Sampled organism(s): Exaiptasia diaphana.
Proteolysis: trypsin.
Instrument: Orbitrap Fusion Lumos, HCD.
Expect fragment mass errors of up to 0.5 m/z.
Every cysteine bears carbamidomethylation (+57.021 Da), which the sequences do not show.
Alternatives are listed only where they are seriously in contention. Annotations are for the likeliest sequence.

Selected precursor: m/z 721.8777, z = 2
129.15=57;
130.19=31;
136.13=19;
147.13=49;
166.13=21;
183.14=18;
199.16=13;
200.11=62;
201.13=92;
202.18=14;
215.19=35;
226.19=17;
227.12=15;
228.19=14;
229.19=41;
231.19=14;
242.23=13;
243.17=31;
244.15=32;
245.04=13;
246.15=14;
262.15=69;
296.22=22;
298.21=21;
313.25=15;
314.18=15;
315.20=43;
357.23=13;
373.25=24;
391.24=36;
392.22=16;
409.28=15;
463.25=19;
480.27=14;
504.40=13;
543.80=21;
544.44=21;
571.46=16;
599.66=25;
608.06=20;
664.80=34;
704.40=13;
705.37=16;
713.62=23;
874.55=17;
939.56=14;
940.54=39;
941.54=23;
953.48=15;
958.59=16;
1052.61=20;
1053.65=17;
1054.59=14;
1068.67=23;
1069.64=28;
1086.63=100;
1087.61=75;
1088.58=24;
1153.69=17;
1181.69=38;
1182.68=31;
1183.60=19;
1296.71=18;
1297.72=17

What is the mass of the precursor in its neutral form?
M = (m/z − 1.00728) × 2 = 1441.741 Da.

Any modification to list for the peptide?
Nope.

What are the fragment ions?
y1-H2O: 129.15
y1: 147.13
a2: 201.13
b2: 229.19
y2-H2O: 244.15
y2: 262.15
b3: 357.23
y3-H2O: 373.25
y3: 391.24
y4: 504.40
y9²⁺: 543.80
y10²⁺: 608.06
y11²⁺: 664.80
y7: 874.55
b8: 939.56
b9: 1052.61
y9-NH3: 1069.64
y9: 1086.63
y9 isotope: 1087.61
a10: 1153.69
b10: 1181.69
b10 isotope: 1182.68
b11: 1296.71
b11 isotope: 1297.72

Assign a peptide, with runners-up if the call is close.
DLQPDRLTLEDK 0.99

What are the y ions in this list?
y1, y2, y3, y4, y7, y9, y10 and y11.

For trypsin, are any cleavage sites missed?
Number missed: 1, directly after R6.

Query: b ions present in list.
b2, b3, b8, b9, b10 and b11.

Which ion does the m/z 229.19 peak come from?
m/z 229.19 is b2: the first 2 residues (DL), charge 1+.